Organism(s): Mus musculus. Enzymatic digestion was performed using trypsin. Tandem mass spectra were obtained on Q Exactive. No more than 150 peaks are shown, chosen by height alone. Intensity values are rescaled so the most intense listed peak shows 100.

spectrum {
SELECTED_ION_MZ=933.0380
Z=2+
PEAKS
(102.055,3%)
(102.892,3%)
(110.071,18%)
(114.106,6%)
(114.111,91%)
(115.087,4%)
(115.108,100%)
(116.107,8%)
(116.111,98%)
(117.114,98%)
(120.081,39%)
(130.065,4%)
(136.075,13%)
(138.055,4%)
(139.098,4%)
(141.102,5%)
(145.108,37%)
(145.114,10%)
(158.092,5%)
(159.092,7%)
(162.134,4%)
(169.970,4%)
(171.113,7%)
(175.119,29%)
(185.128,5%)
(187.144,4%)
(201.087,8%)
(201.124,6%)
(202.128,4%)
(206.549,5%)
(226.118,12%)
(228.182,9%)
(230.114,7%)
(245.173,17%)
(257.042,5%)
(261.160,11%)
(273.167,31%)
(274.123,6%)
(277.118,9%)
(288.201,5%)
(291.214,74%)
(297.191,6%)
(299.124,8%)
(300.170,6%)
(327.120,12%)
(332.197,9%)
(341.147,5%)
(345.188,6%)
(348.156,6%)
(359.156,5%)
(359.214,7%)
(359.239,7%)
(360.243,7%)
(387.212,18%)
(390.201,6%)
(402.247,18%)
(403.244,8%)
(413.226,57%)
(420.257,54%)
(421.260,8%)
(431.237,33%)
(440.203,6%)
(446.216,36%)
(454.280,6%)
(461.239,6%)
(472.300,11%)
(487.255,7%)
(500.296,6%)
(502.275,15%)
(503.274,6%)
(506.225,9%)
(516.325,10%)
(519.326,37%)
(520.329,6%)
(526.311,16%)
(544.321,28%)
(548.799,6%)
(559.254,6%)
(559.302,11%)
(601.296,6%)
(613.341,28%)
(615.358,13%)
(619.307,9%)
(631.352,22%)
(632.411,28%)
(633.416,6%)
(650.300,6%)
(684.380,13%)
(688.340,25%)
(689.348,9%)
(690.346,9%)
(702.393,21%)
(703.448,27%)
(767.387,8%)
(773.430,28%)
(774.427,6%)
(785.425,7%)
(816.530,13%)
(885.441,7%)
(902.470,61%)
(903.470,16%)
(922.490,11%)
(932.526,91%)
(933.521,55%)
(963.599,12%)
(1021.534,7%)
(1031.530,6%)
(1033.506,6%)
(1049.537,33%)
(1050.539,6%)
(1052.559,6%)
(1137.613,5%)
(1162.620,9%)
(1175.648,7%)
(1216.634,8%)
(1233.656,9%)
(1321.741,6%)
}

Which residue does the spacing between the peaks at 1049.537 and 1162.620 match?
The peaks are 113.083 apart, matching leucine or isoleucine (L/I) with residue mass 113.084.

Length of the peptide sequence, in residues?
Residues: 15.

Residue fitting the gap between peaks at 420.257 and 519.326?
The spacing comes out at 99.069. That corresponds to valine (V), residue mass 99.068.

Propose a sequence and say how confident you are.
[iTRAQ4plex]-QGTISAAEFLALVEK[iTRAQ4plex]
Reliability: confident

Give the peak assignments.
102.055: immonium E
114.106: tag reporter
114.111: tag reporter
115.108: tag reporter
116.107: tag reporter
116.111: tag reporter
117.114: tag reporter
120.081: immonium F
145.108: cleaved tag
185.128: LA internal
201.087: AE internal
201.124: IS internal
230.114: SAA internal
245.173: a1
261.160: FL internal
273.167: b1
277.118: EF internal
291.214: y1
332.197: FLA internal
348.156: AEF internal
359.156: SAAE internal
390.201: EFL internal
402.247: y2-H2O
403.244: a3
413.226: b3-H2O
420.257: y2
421.260: y2 M+1
431.237: b3
461.239: AEFL internal
516.325: a4
519.326: y3
520.329: y3 M+1
526.311: b4-H2O
544.321: b4
613.341: b5-H2O
631.352: b5
632.411: y4
633.416: y4 M+1
684.380: b6-H2O
702.393: b6
703.448: y5
773.430: b7
774.427: b7 M+1
816.530: y6
885.441: b8-NH3
902.470: b8
903.470: b8 M+1
963.599: y7
1031.530: b9-H2O
1049.537: b9
1050.539: b9 M+1
1162.620: b10
1216.634: b11-NH3
1233.656: b11
1321.741: y11

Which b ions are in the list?
b1, b3, b4, b5, b6, b7, b8, b9, b10 and b11.

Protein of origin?
EF-hand calcium-binding domain-containing protein 6 (Efcab6, Q6P1E8), residues 1355 to 1369.

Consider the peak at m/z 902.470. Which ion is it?
Peak m/z 902.470 -> b8: the first 8 residues (QGTISAAE), charge 1+.

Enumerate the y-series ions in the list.
y1, y2, y3, y4, y5, y6, y7 and y11.